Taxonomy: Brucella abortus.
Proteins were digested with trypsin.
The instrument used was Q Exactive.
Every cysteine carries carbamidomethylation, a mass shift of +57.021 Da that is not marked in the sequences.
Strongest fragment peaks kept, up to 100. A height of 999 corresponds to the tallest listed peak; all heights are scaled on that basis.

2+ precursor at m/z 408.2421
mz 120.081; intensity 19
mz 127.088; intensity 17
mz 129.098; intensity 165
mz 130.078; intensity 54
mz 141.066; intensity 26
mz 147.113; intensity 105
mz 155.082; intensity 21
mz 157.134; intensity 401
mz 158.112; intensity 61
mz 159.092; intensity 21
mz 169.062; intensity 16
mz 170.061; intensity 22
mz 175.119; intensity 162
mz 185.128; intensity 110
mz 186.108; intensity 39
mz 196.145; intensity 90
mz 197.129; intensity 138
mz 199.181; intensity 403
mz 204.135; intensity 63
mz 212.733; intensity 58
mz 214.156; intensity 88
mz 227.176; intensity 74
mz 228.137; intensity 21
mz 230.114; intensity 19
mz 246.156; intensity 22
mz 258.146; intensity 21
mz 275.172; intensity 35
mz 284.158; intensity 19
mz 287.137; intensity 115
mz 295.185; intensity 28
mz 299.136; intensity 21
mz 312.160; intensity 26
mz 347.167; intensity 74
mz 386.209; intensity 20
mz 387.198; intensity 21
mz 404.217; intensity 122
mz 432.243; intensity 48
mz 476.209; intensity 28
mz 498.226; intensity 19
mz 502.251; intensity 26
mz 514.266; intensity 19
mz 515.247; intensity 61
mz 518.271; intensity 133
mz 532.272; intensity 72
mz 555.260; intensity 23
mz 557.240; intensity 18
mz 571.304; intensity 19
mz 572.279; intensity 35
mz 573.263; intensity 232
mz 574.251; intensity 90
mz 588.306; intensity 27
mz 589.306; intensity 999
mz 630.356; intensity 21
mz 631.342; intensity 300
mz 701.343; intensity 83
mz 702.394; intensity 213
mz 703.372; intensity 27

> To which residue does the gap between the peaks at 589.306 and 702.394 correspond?
The gap equals 113.088 and corresponds to leucine or isoleucine (L/I), which has a residue mass of 113.084.

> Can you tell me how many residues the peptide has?
8 residues long.

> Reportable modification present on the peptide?
No reportable modification.

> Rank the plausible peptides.
#1 IIANTGAR	0.99

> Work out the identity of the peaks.
157.134 internal IA-CO | 175.119 y1 | 185.128 internal IA | 199.181 a2 | 227.176 b2 | 230.114 internal TGA | 246.156 y2 | 287.137 internal ANT | 386.209 y4-H2O | 387.198 y4-NH3 | 518.271 y5 | 571.304 y6-H2O | 572.279 y6-NH3 | 589.306 y6 | 702.394 y7

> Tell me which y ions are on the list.
y1, y2, y5, y6 and y7.

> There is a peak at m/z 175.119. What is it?
The ion at m/z 175.119 is y1, corresponding to the last residue (R), charge 1+.

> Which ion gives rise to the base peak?
The signal at m/z 589.306 corresponds to y6, namely the last 6 residues (ANTGAR), charge 1+.

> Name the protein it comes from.
Hypothetical lutathione-regulated potassium-efflux system protein (BruAb2_0206, Q579N5), residues 210 to 217.